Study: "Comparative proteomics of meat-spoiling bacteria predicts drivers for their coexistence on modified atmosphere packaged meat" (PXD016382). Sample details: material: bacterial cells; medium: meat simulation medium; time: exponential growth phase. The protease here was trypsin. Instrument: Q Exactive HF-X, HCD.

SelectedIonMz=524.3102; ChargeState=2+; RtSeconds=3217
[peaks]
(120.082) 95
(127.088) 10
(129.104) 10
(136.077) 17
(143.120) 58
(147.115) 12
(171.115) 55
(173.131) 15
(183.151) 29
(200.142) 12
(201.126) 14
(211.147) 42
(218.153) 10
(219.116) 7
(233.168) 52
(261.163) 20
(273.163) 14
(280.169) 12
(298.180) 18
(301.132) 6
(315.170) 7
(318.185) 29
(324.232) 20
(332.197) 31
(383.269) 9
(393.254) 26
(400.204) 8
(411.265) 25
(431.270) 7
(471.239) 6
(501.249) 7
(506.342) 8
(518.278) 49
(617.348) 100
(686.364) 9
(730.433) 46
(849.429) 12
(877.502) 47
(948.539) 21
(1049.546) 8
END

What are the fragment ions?
mz,ion
147.115,y1 +K
218.153,y2 +A
332.197,y3 +N
518.278,y4 +W
617.348,y5 +V
730.433,y6 +I
877.502,y7 +F
948.539,y8 +A
171.115,b2 +VA
318.185,b3 +F
431.270,b4 +I
129.104,y1-H2O
200.142,y2-H2O
201.126,y2-NH3
315.170,y3-NH3
501.249,y4-NH3
143.120,a2
219.116,AF internal
233.168,FI-CO internal
261.163,FI internal
301.132,WN internal
400.204,VWN internal
471.239,VWNA internal
120.082,F immonium

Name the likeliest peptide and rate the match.
VAFIVWNAK (prob. 99%)